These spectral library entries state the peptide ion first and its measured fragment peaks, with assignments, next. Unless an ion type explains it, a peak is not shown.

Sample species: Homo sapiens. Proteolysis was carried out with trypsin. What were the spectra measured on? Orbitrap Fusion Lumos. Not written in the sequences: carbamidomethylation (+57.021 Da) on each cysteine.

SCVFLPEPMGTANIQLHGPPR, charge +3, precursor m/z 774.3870
175.119	12	y1
248.070	53	b2
347.138	58	b3
369.223	14	y3
426.245	34	y4
466.211	12	a4
494.209	17	b4
563.302	20	y5
630.842	8	y12 2+
676.383	12	y6
736.383	14	y14-NH3 2+
744.889	100	y14 2+
800.904	13	y15-NH3 2+
857.938	49	y16 2+
858.440	60	y16 2+ isotope
914.485	13	y17 2+
917.534	8	y8
1031.579	16	y9
1102.606	17	y10
1203.655	9	y11
1260.677	24	y12
1488.766	28	y14
Est. probability: 0.99